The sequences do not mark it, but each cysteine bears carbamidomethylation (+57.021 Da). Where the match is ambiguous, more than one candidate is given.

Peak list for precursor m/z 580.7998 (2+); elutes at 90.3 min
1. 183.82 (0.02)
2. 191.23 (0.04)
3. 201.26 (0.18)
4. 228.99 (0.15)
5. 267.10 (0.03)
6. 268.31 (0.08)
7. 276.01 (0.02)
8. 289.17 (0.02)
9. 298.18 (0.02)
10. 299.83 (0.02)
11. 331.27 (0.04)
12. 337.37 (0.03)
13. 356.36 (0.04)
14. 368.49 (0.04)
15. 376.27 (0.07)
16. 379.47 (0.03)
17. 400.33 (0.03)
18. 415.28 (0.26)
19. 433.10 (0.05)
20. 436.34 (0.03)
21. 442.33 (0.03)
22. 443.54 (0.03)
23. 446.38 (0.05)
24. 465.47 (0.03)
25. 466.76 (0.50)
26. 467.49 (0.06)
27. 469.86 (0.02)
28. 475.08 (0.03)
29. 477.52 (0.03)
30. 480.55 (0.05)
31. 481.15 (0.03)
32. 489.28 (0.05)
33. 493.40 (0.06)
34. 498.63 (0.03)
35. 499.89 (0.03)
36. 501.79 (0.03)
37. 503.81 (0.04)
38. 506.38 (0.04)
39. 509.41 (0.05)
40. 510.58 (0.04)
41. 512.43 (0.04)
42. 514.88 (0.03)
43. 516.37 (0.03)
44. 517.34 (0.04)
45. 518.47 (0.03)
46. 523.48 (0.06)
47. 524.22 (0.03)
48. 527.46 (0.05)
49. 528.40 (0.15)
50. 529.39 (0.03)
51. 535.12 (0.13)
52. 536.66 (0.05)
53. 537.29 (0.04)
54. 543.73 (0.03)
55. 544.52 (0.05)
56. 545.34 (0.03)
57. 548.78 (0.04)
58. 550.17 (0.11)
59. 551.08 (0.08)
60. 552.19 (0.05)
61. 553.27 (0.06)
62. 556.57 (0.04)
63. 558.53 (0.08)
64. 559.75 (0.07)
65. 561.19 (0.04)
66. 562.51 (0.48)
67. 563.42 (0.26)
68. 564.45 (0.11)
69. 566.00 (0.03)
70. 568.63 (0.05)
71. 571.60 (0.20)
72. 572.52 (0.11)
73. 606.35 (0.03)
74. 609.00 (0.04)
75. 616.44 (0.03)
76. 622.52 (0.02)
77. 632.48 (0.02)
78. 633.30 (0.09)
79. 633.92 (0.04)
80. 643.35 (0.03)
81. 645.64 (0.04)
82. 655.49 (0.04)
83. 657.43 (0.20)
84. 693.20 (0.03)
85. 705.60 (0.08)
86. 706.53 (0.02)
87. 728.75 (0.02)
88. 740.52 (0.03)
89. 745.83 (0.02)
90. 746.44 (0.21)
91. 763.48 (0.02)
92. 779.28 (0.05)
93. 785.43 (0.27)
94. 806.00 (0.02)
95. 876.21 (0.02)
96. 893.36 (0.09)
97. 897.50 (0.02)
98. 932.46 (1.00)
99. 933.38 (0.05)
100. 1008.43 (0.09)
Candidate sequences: {"DIFQEIFDK[Label:13C(6)]": 0.99}
Modified residues: a heavy SILAC label on K9; Elemental formula: C48[13C]6H79N11O17; Precursor mass error: -0.5 ppm; Explained intensity: 47%; Backbone bonds with an ion: 7 of 8; From protein: Isocitrate dehydrogenase [NADP], mitochondrial (Idh2, P54071); Residues: 264-272; Order not shown by the fragments: D1-I2
Peak assignments: 932.46 y7, 466.76 y7^2, 785.43 y6, 415.28 y3, 746.44 b6, 657.43 y5, 571.60 parent-18^2, 201.26 a2, 228.99 b2, 528.40 y4, 633.30 b5, 893.36 b7, 1008.43 b8, 268.31 y2, 376.27 b3, 933.38 y7 isotope, 529.39 y4 isotope

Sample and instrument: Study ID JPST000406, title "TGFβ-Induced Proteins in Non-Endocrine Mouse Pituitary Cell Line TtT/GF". This one is from Mus musculus. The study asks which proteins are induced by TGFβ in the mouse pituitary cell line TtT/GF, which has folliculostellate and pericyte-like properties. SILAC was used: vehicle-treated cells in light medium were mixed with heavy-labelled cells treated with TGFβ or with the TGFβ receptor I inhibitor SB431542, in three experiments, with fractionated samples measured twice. Experimental condition: strain: TtT/GF; material: cultured cells; silac mix: vehicle (light) and SB431542 TGFβ receptor I inhibitor (heavy); fraction: fraction 1. The protease used was trypsin. Measured on LTQ Orbitrap. Low-resolution MS/MS; allow 0.5 m/z on fragment masses.